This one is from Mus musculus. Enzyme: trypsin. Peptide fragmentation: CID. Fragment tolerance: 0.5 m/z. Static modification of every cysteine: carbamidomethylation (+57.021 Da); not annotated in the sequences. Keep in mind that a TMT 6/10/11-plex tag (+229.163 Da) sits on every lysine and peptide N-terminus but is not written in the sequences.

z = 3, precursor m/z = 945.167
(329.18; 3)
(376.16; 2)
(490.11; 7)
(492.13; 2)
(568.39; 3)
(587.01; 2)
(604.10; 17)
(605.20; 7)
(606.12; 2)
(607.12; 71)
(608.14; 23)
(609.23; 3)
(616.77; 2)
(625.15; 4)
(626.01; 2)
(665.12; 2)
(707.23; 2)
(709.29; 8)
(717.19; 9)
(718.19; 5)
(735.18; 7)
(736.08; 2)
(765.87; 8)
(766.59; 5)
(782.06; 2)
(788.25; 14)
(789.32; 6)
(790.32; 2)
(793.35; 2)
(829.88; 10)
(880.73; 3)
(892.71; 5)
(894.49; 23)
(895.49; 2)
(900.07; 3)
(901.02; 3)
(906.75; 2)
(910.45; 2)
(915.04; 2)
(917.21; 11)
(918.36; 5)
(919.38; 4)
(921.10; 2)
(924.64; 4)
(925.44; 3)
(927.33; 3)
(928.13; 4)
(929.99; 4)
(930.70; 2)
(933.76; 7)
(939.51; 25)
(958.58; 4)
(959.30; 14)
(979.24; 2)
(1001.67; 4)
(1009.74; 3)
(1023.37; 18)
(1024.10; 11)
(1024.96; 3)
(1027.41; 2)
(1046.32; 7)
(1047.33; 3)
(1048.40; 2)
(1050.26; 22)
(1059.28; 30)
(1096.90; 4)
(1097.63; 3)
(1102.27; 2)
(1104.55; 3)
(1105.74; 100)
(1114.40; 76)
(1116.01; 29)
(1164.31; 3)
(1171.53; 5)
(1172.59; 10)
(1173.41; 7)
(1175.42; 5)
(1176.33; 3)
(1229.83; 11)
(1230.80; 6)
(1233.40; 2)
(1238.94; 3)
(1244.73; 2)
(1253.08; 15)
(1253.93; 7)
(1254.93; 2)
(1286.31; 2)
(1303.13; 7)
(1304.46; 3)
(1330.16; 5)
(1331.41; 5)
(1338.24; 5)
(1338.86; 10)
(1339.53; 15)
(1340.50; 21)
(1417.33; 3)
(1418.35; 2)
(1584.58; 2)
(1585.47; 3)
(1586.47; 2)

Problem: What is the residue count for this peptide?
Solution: 20 amino acid residues.

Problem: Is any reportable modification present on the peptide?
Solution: None.

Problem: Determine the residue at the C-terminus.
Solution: Lysine [K].

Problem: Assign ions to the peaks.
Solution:
376.16 → y1 +K
490.11 → y2 +N
604.10 → y3 +N
717.19 → y4 +L
788.25 → y5 +A
917.21 → y6 +E
1046.32 → y7 +E
1175.42 → y8 +E
1584.58 → y12
1114.40 → y17^2
1171.53 → y18^2 +D
1253.08 → y19^2 +Y
492.13 → b2 +VY
607.12 → b3 +D
735.18 → b4 +Q
979.24 → b6 +PF
625.15 → b8^2 +RN
765.87 → b11^2 +PAL
829.88 → b12^2 +Q
894.49 → b13^2 +E
959.30 → b14^2 +E
1023.37 → b15^2 +E
1059.28 → b16^2 +A
1116.01 → b17^2 +L
1172.59 → b18^2 +N
1229.83 → b19^2 +N
605.20 → y3 isotope
608.14 → b3 isotope
736.08 → b4 isotope
789.32 → y5 isotope
918.36 → y6 isotope
1047.33 → y7 isotope
1176.33 → y8 isotope

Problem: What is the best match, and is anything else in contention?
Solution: VYDQPFRNPALQEEEALNNK (99%)

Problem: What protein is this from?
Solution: CST complex subunit STN1 (Stn1, Q8K2X3), residues 187 to 206.